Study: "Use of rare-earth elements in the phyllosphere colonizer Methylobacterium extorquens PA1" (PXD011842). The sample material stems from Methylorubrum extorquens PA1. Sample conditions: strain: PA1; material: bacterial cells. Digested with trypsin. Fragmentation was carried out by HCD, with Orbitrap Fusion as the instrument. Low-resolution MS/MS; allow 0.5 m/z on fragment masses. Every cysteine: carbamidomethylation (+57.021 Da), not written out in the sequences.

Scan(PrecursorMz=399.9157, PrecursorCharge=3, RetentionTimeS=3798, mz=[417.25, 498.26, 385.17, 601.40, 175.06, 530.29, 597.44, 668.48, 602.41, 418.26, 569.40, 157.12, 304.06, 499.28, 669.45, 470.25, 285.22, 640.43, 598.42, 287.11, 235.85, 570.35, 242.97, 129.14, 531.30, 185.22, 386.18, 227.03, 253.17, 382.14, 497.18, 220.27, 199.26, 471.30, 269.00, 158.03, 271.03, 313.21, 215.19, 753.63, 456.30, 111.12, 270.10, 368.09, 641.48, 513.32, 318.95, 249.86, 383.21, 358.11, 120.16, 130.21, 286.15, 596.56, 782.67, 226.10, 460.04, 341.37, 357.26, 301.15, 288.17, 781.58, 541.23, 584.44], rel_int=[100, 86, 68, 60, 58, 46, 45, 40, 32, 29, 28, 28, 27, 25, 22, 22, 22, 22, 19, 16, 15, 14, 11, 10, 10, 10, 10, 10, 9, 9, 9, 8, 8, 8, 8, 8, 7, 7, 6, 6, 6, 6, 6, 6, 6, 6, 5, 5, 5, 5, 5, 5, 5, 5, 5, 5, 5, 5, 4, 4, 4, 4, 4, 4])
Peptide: IRDLVALLER
Est. probability: 99%
Modifications: none
Chemical formula: C53H96N16O15
Calculated mass: 1196.7241 Da
Backbone bonds with an ion: 7 of 9
Precursor neutral mass: 1196.725 Da
Stretches of unproven order: I1-D3
Peak labels: 157.12 (y1-H2O); 175.06 (y1); 253.17 (b2-NH3); 287.11 (y2-NH3); 301.15 (y5++); 304.06 (y2); 357.26 (a3); 385.17 (b3); 386.18 (b3 M+1); 417.25 (y3); 418.26 (y3 M+1); 470.25 (a4); 498.26 (b4); 499.28 (b4 M+1); 513.32 (y4-NH3); 530.29 (y4); 531.30 (y4 M+1); 597.44 (b5); 598.42 (b5 M+1); 601.40 (y5); 668.48 (b6); 669.45 (b6 M+1); 781.58 (b7)